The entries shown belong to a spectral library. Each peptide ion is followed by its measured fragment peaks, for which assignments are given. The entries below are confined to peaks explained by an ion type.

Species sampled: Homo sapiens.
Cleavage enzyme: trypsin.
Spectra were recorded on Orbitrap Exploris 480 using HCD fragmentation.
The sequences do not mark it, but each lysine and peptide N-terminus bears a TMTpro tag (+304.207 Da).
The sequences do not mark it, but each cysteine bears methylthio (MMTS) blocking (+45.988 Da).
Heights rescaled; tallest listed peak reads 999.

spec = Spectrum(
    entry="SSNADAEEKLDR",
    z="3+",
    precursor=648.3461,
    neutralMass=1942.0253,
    msms={112.087: (92, "immonium R-NH3"), 157.109: (29, "y1-H2O"), 158.093: (105, "y1-NH3"), 175.119: (999, "y1"), 273.119: (70, "y2-NH3"), 290.147: (64, "y2"), 305.215: (254, "whole tag"), 364.251: (50, "a1"), 392.247: (162, "b1"), 403.229: (79, "y3"), 418.268: (38, "y4²⁺"), 479.279: (76, "b2"), 482.789: (44, "y5²⁺"), 582.831: (244, "y7²⁺"), 593.322: (168, "b3"), 664.358: (66, "b4"), 776.398: (33, "y11²⁺"), 779.386: (292, "b5"), 835.528: (51, "y4"), 850.423: (81, "b6"), 964.567: (44, "y5"), 979.468: (68, "b7"), 1108.510: (37, "b8"), 1164.655: (105, "y7"), 1279.680: (84, "y8"), 1350.703: (60, "y9"), 1464.747: (39, "y10")}
)
Reliability: secure

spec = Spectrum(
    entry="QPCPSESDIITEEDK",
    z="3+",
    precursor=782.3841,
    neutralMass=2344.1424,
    msms={167.082: (72, "int. PS-H2O"), 185.092: (63, "int. PS"), 203.103: (141, "int. TE-CO"), 213.087: (38, "int. TE-H2O"), 231.098: (97, "int. TE"), 296.125: (100, "int. PSE-H2O"), 305.215: (216, "whole tag"), 314.135: (62, "int. PSE"), 405.279: (84, "a1"), 433.273: (999, "b1"), 451.320: (331, "y1"), 516.194: (219, "int. PSESD"), 530.326: (37, "b2"), 566.347: (257, "y2"), 629.276: (39, "int. PSESDI"), 651.329: (94, "a3"), 677.377: (36, "y3-H2O"), 679.323: (639, "b3"), 695.390: (201, "y3"), 824.431: (91, "y4"), 845.399: (46, "b5-H2O"), 863.410: (69, "b5"), 925.479: (144, "y5"), 992.453: (55, "b6"), 1038.568: (64, "y6"), 1176.503: (34, "b8-H2O"), 1194.509: (277, "b8")}
)
Reliability: secure

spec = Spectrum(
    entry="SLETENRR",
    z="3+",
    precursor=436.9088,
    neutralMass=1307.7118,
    msms={112.087: (299, "immonium R-NH3"), 157.109: (73, "y1-H2O"), 158.092: (161, "y1-NH3"), 175.119: (999, "y1"), 203.103: (60, "int. ET-CO"), 213.087: (78, "int. ET-H2O"), 214.622: (53, "y3-NH3²⁺"), 215.139: (39, "int. LE-CO"), 223.135: (234, "y3²⁺"), 231.097: (33, "int. ET"), 243.134: (37, "int. LE"), 271.152: (36, "int. NR"), 305.215: (150, "whole tag"), 314.194: (37, "y2-NH3"), 338.180: (160, "y5²⁺"), 364.252: (79, "a1"), 392.247: (510, "b1"), 428.237: (193, "y3-NH3"), 445.263: (54, "y3"), 459.245: (55, "y7²⁺"), 477.337: (69, "a2"), 487.320: (44, "b2-H2O"), 501.241: (40, "int. TENR"), 505.331: (219, "b2"), 557.279: (198, "y4-NH3"), 606.377: (34, "a3"), 634.373: (132, "b3"), 658.326: (279, "y5-NH3"), 675.353: (71, "y5"), 787.370: (259, "y6-NH3"), 804.399: (50, "y6"), 900.453: (189, "y7-NH3")}
)
Reliability: secure